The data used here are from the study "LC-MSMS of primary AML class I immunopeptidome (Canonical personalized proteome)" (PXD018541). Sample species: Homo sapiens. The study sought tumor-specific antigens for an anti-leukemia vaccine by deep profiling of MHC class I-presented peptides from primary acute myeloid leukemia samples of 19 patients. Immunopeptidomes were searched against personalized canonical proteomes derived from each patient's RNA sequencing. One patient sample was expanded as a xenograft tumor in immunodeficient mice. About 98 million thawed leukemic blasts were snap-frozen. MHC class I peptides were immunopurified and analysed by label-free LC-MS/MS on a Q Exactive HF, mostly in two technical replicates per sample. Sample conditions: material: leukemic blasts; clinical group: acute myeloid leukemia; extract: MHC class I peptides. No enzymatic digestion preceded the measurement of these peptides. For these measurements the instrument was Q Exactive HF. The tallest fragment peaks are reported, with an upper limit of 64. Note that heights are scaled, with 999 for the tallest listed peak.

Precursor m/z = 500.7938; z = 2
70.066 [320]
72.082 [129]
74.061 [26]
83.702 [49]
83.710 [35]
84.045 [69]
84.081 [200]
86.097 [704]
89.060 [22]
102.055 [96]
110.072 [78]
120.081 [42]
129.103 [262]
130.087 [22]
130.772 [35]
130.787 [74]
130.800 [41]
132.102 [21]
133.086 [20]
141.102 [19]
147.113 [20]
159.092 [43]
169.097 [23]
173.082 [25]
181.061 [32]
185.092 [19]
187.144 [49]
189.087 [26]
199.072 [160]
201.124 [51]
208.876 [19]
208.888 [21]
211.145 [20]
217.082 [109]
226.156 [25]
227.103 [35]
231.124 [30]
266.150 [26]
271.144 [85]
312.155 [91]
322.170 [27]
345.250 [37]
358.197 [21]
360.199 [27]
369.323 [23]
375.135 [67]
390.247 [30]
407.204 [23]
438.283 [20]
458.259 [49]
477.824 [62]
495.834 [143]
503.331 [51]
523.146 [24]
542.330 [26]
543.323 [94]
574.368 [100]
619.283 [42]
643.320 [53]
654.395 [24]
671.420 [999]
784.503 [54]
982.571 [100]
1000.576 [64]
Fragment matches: y1 +K at 147.113; y3 +RS at 390.247; y4 +L at 503.331; y5 +A at 574.368; y6 +P at 671.420; y7 +L at 784.503; b2 +ES at 217.082; y1-H2O at 129.103; y1-NH3 at 130.087; y6-NH3 at 654.395; b2-H2O at 199.072; b3-H2O at 312.155; a1 at 102.055; a2 at 189.087; precursor at 1000.576; int. PA-CO at 141.102; int. PA at 169.097; int. SL at 201.124; int. LP at 211.145; int. PALR at 438.283; imm. P at 70.066; imm. E-H2O at 84.045; imm. K-NH3 at 84.081; imm. L/I at 86.097
Best match: ESLPALRSK
Confidence in the match: very high, 99%
Mods: none
Precursor mass error: +1.8 ppm
Share of listed intensity explained: 66%
Cleavages seen: 6 of 8
Observed mass: 999.573 Da
Residues the ladder does not order: E1-S2, R7-S8